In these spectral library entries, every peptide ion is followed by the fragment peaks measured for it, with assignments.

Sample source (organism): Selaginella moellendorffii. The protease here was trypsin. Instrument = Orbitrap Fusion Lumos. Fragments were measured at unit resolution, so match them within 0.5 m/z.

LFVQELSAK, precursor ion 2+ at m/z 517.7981
175.21 (int. 3); 218.27 (int. 3) = y2; 233.16 (int. 21) = a2; 255.18 (int. 15); 261.24 (int. 23) = b2; 262.18 (int. 4); 272.28 (int. 6); 276.29 (int. 3); 305.32 (int. 9) = y3; 360.29 (int. 8) = b3
361.42 (int. 7); 387.73 (int. 10); 388.43 (int. 4); 391.28 (int. 3); 402.35 (int. 3); 403.33 (int. 6); 406.46 (int. 3); 415.19 (int. 17); 415.99 (int. 7); 417.01 (int. 5)
418.33 (int. 7) = y4; 419.47 (int. 3); 431.34 (int. 5); 439.68 (int. 8); 440.36 (int. 5); 447.44 (int. 6); 459.32 (int. 3); 461.55 (int. 7); 466.14 (int. 3); 466.86 (int. 4)
469.17 (int. 3); 473.56 (int. 3); 480.23 (int. 7); 481.06 (int. 7); 482.30 (int. 5); 483.11 (int. 3); 483.74 (int. 5); 485.78 (int. 3); 487.19 (int. 3); 488.65 (int. 16)
489.36 (int. 3); 490.59 (int. 4); 496.63 (int. 5); 497.56 (int. 3); 498.57 (int. 3); 499.56 (int. 12); 500.37 (int. 12); 501.40 (int. 4); 502.32 (int. 11); 504.96 (int. 7)
505.73 (int. 12); 506.55 (int. 7); 508.55 (int. 23); 509.42 (int. 19); 511.08 (int. 8); 511.85 (int. 4); 547.42 (int. 11) = y5; 548.49 (int. 4) = y5 13C; 574.48 (int. 17); 575.48 (int. 7)
576.40 (int. 3); 586.41 (int. 10); 587.48 (int. 4); 602.19 (int. 3); 603.24 (int. 7); 607.53 (int. 4); 614.17 (int. 3); 617.46 (int. 3) = b5; 631.78 (int. 3); 632.58 (int. 8)
633.66 (int. 6); 637.16 (int. 3); 644.50 (int. 3); 646.63 (int. 5); 647.24 (int. 3); 654.64 (int. 7); 667.18 (int. 4); 675.54 (int. 35) = y6; 676.52 (int. 15) = y6 13C; 683.89 (int. 4)
684.68 (int. 3); 694.58 (int. 4); 700.51 (int. 7); 701.46 (int. 3); 702.65 (int. 8); 713.72 (int. 3); 721.55 (int. 19); 722.56 (int. 6); 723.57 (int. 4); 730.57 (int. 8) = b6
731.57 (int. 7); 757.43 (int. 3); 774.60 (int. 100) = y7; 775.57 (int. 44) = y7 13C; 829.64 (int. 7); 830.49 (int. 3); 850.67 (int. 4); 878.62 (int. 4); 921.67 (int. 6) = y8; 922.68 (int. 5)
Assignment confidence: 99%

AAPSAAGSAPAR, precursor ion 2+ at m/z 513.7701
175.18 (int. 1); 253.22 (int. 2); 327.40 (int. 2); 343.23 (int. 6) = y3; 352.30 (int. 2); 380.27 (int. 3) = b5-H2O; 405.35 (int. 2); 411.86 (int. 1); 414.31 (int. 5) = y4; 415.62 (int. 2)
420.77 (int. 1); 421.39 (int. 3); 434.02 (int. 2); 437.27 (int. 2); 438.57 (int. 2); 440.04 (int. 3); 442.95 (int. 100) = y10^2+; 443.98 (int. 4); 446.68 (int. 4); 451.55 (int. 2)
455.23 (int. 2); 464.69 (int. 5); 467.36 (int. 2); 468.01 (int. 2); 469.38 (int. 10) = b6; 470.30 (int. 2) = b6 13C; 474.51 (int. 2); 478.07 (int. 5); 479.41 (int. 3); 480.86 (int. 1)
481.68 (int. 2); 483.29 (int. 4) = y5-H2O; 484.31 (int. 2); 485.19 (int. 4); 485.95 (int. 1); 487.14 (int. 2); 489.74 (int. 3); 491.18 (int. 4); 492.55 (int. 5); 494.26 (int. 13)
495.20 (int. 14); 496.10 (int. 16); 497.18 (int. 7); 498.99 (int. 5); 499.73 (int. 1); 501.02 (int. 10); 502.22 (int. 10); 503.32 (int. 7); 504.61 (int. 29) = parent-H2O^2+; 505.36 (int. 16)
506.90 (int. 2); 507.80 (int. 3); 516.25 (int. 2); 539.87 (int. 3); 542.42 (int. 2); 554.48 (int. 1); 557.11 (int. 2); 558.51 (int. 10) = y6; 559.46 (int. 3) = y6 13C; 561.45 (int. 2)
563.49 (int. 3); 564.18 (int. 2); 566.88 (int. 2); 576.38 (int. 2); 577.71 (int. 2); 581.64 (int. 3); 586.11 (int. 4); 591.06 (int. 2); 599.82 (int. 2); 602.31 (int. 6)
603.60 (int. 4); 607.95 (int. 3); 613.38 (int. 5) = b8; 614.31 (int. 1) = b8 13C; 615.02 (int. 1); 621.95 (int. 3); 622.73 (int. 2); 623.47 (int. 1); 626.40 (int. 2); 627.50 (int. 1)
629.42 (int. 7) = y7; 631.54 (int. 1); 639.25 (int. 2); 644.78 (int. 3); 647.15 (int. 2); 651.83 (int. 1); 666.45 (int. 3) = b9-H2O; 671.63 (int. 9); 676.52 (int. 2); 684.41 (int. 5) = b9
685.47 (int. 1) = b9 13C; 700.56 (int. 3); 722.56 (int. 2); 764.50 (int. 1); 775.56 (int. 9); 807.98 (int. 1); 811.57 (int. 1); 838.72 (int. 2); 853.61 (int. 5); 890.71 (int. 4)
Assignment confidence: 99%

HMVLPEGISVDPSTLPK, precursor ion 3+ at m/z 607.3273
244.21 (int. 13); 428.99 (int. 13) = y8^2+; 439.40 (int. 26) = b8^2+; 456.52 (int. 9); 469.02 (int. 9); 472.49 (int. 28) = y9^2+; 473.68 (int. 24); 474.48 (int. 12); 480.24 (int. 18); 481.36 (int. 8)
482.77 (int. 29); 483.70 (int. 15); 499.25 (int. 22); 500.13 (int. 9); 509.43 (int. 11); 513.69 (int. 10); 514.31 (int. 9); 516.55 (int. 9); 523.59 (int. 94) = b10-H2O^2+; 524.60 (int. 22)
526.89 (int. 16); 532.46 (int. 8) = b10^2+; 536.48 (int. 10); 540.99 (int. 11); 557.17 (int. 24); 559.52 (int. 11); 562.06 (int. 8); 571.66 (int. 13); 575.41 (int. 14); 577.68 (int. 9)
580.74 (int. 14); 581.36 (int. 38); 581.97 (int. 15); 583.84 (int. 12); 584.93 (int. 10); 585.75 (int. 10); 586.83 (int. 23); 589.59 (int. 62); 590.57 (int. 36); 591.97 (int. 18)
592.81 (int. 11); 594.00 (int. 17); 595.21 (int. 44); 596.20 (int. 23); 596.81 (int. 10); 598.18 (int. 100); 599.08 (int. 70); 601.17 (int. 14); 626.02 (int. 11); 634.42 (int. 11)
635.65 (int. 9); 642.59 (int. 44) = y6; 643.59 (int. 13) = y6 13C; 666.77 (int. 11); 681.68 (int. 18); 682.76 (int. 12); 689.41 (int. 11); 692.10 (int. 12); 707.41 (int. 11); 710.87 (int. 9)
723.87 (int. 17); 724.64 (int. 17); 725.65 (int. 11); 730.64 (int. 10); 731.68 (int. 8); 743.00 (int. 21); 745.56 (int. 15); 746.72 (int. 13); 747.63 (int. 15); 748.68 (int. 15)
753.50 (int. 8); 754.63 (int. 10); 757.51 (int. 87) = y7; 758.57 (int. 27) = y7 13C; 764.50 (int. 31) = b7; 765.56 (int. 9) = b7 13C; 767.71 (int. 8); 771.64 (int. 14); 773.73 (int. 22); 776.77 (int. 11) = y15^2+
779.94 (int. 32); 780.68 (int. 35); 789.18 (int. 70) = b15^2+; 790.02 (int. 17); 790.73 (int. 11); 797.69 (int. 8); 802.22 (int. 14); 808.76 (int. 8); 825.76 (int. 10); 837.87 (int. 10)
856.78 (int. 36) = y8; 857.79 (int. 9) = y8 13C; 877.66 (int. 25) = b8; 878.69 (int. 10) = b8 13C; 910.79 (int. 11); 913.67 (int. 9); 943.71 (int. 28) = y9; 944.64 (int. 17) = y9 13C; 946.74 (int. 19); 998.88 (int. 10)
Assignment confidence: 99%

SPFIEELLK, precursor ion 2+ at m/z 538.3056
233.30 (int. 7); 260.34 (int. 3) = y2; 261.24 (int. 7); 322.31 (int. 2); 332.30 (int. 6) = b3; 381.55 (int. 2); 403.36 (int. 2); 408.03 (int. 100); 408.84 (int. 9); 417.31 (int. 3)
438.02 (int. 5); 445.26 (int. 6); 446.48 (int. 27) = y7^2+; 447.52 (int. 3); 458.13 (int. 32); 460.61 (int. 3); 471.34 (int. 2); 474.14 (int. 3); 482.23 (int. 3); 485.37 (int. 2)
487.98 (int. 19); 495.10 (int. 25) = y8^2+; 495.76 (int. 2); 498.66 (int. 2); 502.50 (int. 11) = y4; 503.55 (int. 4) = y4 13C; 504.50 (int. 2); 505.37 (int. 9); 506.66 (int. 2); 509.93 (int. 2)
512.52 (int. 8); 513.15 (int. 4); 515.32 (int. 3); 516.41 (int. 7); 518.50 (int. 7); 519.30 (int. 8); 520.39 (int. 19); 521.25 (int. 15); 522.29 (int. 4); 523.40 (int. 7)
526.16 (int. 9); 527.25 (int. 4); 528.25 (int. 5); 529.21 (int. 30) = parent-H2O^2+; 529.94 (int. 16); 531.36 (int. 6); 551.37 (int. 2); 559.57 (int. 3); 561.52 (int. 4); 569.45 (int. 7)
570.56 (int. 6); 572.35 (int. 3); 581.41 (int. 9); 582.19 (int. 3); 591.66 (int. 3); 616.74 (int. 2); 617.99 (int. 3); 622.45 (int. 2); 626.05 (int. 9); 629.70 (int. 3)
631.49 (int. 30) = y5; 632.53 (int. 9) = y5 13C; 644.94 (int. 3); 651.34 (int. 3); 656.32 (int. 2); 657.13 (int. 3); 660.03 (int. 4); 663.75 (int. 5); 668.53 (int. 2); 675.53 (int. 3)
678.92 (int. 2); 686.68 (int. 30); 690.56 (int. 5); 691.58 (int. 3); 692.55 (int. 3); 694.77 (int. 2); 701.57 (int. 4); 703.50 (int. 3) = b6; 711.90 (int. 2); 714.98 (int. 2)
715.60 (int. 3); 717.77 (int. 3); 720.75 (int. 3); 731.28 (int. 14); 732.13 (int. 4); 738.08 (int. 9); 739.38 (int. 4); 744.56 (int. 19) = y6; 745.72 (int. 7) = y6 13C; 747.17 (int. 23)
788.61 (int. 5); 789.90 (int. 2); 814.65 (int. 38); 815.72 (int. 20); 816.63 (int. 6); 875.63 (int. 3); 891.74 (int. 30) = y7; 892.68 (int. 14) = y7 13C; 929.77 (int. 6); 946.66 (int. 7)
Assignment confidence: 99%

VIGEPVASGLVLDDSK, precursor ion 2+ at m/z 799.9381
290.25 (int. 9); 326.37 (int. 12); 399.39 (int. 9) = b4; 576.49 (int. 15); 577.50 (int. 15) = y5 or b6-H2O; 591.30 (int. 10); 600.78 (int. 17); 601.46 (int. 27); 608.53 (int. 10); 647.52 (int. 25)
648.61 (int. 11); 674.52 (int. 9); 685.34 (int. 10); 692.49 (int. 13); 694.25 (int. 21) = y14^2+; 702.58 (int. 15); 705.11 (int. 9); 709.38 (int. 11); 710.45 (int. 12); 714.53 (int. 17)
715.45 (int. 18); 718.52 (int. 20); 721.66 (int. 12); 728.06 (int. 22); 735.72 (int. 12); 737.33 (int. 11); 742.07 (int. 10); 743.03 (int. 11); 745.56 (int. 12); 750.52 (int. 11)
751.83 (int. 18); 753.84 (int. 14); 758.89 (int. 15); 759.72 (int. 9); 760.66 (int. 15); 761.72 (int. 14); 762.65 (int. 9); 764.59 (int. 30); 765.73 (int. 13); 767.15 (int. 17)
768.30 (int. 9); 769.52 (int. 14); 770.36 (int. 11); 771.70 (int. 10); 772.64 (int. 10); 773.66 (int. 19); 775.31 (int. 14); 776.08 (int. 13); 776.97 (int. 11); 777.99 (int. 12)
778.89 (int. 12); 780.20 (int. 14); 781.81 (int. 54); 782.66 (int. 43); 783.53 (int. 10); 785.34 (int. 15); 786.20 (int. 14); 787.34 (int. 21); 788.34 (int. 20); 789.70 (int. 25) = y7
790.85 (int. 47) = parent-H2O^2+; 791.77 (int. 18); 831.96 (int. 9); 834.57 (int. 9); 862.57 (int. 18); 863.52 (int. 11); 888.71 (int. 22); 889.86 (int. 20); 909.70 (int. 8); 917.66 (int. 10)
933.68 (int. 19) = y9; 935.66 (int. 12); 936.76 (int. 10); 951.76 (int. 18); 952.91 (int. 11); 981.66 (int. 10); 989.78 (int. 22); 990.70 (int. 29); 991.66 (int. 14); 998.33 (int. 8)
1004.80 (int. 24) = y10 or b11-H2O; 1006.79 (int. 11); 1022.80 (int. 14) = b11; 1023.74 (int. 9) = b11 13C; 1076.89 (int. 16); 1077.76 (int. 12); 1113.73 (int. 9); 1177.85 (int. 26); 1178.87 (int. 9); 1191.79 (int. 9)
1192.83 (int. 9); 1200.82 (int. 100) = y12; 1201.84 (int. 57) = y12 13C; 1271.94 (int. 19); 1272.83 (int. 29); 1273.84 (int. 11); 1309.87 (int. 13); 1310.88 (int. 11); 1387.03 (int. 17) = y14; 1387.87 (int. 11) = y14 13C
Assignment confidence: 95%